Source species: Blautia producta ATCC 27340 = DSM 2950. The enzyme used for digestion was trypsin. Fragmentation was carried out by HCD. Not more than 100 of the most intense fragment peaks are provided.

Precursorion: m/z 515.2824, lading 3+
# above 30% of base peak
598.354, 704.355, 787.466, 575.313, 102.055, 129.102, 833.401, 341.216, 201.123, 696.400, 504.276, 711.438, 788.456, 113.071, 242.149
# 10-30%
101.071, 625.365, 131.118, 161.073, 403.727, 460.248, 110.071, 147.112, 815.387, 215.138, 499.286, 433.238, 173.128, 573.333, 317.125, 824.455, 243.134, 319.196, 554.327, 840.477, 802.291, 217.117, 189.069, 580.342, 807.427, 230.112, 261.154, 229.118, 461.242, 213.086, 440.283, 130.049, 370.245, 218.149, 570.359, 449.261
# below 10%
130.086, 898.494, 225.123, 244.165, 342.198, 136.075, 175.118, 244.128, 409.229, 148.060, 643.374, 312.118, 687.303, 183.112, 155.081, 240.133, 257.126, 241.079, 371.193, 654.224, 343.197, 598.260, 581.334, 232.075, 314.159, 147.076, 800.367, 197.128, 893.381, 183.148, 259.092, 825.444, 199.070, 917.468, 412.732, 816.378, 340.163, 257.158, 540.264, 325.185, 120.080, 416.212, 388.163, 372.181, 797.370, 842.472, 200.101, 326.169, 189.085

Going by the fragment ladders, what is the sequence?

The 3+ precursor at m/z 515.2824 corresponds to a neutral mass of 1542.825 Da.

The y ions, taken from the C-terminus, build up from water plus a proton (19.018):
y1 147.112: +128.094 = K
y2 218.149: +71.037 = A
y3 319.196: +101.047 = T
y4 433.238: +114.042 = N
y5 504.276: +71.038 = A
y6 575.313: +71.037 = A
y7 704.355: +129.042 = E
y8 833.401: +129.046 = E
Gap from the last y ion to MH+: 710.43 = a gap, left open

The b series is read from the N-terminus and starts from a proton (1.007):
b2 257.158: +256.151 = a gap that fits K + Q (order open)
b3 370.245: +113.087 = L/I
b4 499.286: +129.041 = E
b5 598.354: +99.068 = V
b6 711.438: +113.084 = L/I
b7 840.477: +129.039 = E

The steps fix {256.151}LEVLEEAANTAK, where a mass stands for residues that they leave open. Read L as L or I.

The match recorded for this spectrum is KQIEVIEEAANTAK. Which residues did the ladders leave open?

256.151 = KQ (calculated 256.154)
The peptide's calculated mass is 1542.825 Da.

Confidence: very strong
Fragment ions:
mz,ion
101.071,immonium Q
102.055,immonium E
120.080,b2-H2O++
129.102,y1-H2O
130.086,y1-NH3
147.112,y1
201.123,y2-NH3
218.149,y2
240.133,b2-NH3
244.128,y5-NH3++
257.158,b2
319.196,y3
342.198,internal IEV
370.245,b3
371.193,internal QIE
416.212,y4-NH3
433.238,y4
499.286,b4
504.276,y5
570.359,a5
575.313,y6
580.342,b5-H2O
598.354,b5
704.355,y7
711.438,b6
815.387,y8-H2O
816.378,y8-NH3
833.401,y8
840.477,b7